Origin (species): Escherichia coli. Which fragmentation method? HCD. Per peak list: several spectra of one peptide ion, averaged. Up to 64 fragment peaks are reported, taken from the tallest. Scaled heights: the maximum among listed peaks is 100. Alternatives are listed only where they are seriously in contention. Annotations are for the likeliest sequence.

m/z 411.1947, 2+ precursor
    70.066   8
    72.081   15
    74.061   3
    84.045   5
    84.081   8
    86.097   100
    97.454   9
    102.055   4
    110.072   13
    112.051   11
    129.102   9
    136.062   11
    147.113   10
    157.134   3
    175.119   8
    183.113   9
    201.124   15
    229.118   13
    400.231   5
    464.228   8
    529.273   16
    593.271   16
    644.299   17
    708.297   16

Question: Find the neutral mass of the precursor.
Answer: First m/z − 1.00728, then × 2: 820.375 Da.

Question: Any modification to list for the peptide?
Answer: Affirmative: oxidation on M5.

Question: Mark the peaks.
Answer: Imm-L/I (86.097), y6-CH4SO (644.299), y5-CH4SO (529.273), y6 (708.297), y5 (593.271), a2 (201.124), b2 (229.118), y4 (464.228), y1 (175.119), y4-CH4SO (400.231), Imm-E-H2O (84.045), Imm-E (102.055)

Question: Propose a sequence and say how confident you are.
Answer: LDEAM[Oxidation]AR (prob. 99%)

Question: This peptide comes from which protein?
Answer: Phage shock protein A (pspA, P0AFM6), residues 161 to 167.

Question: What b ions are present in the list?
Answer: b2.

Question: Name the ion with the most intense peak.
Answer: The ion observed at m/z 86.097 is Imm-L/I. It represents the immonium ion of leucine or isoleucine.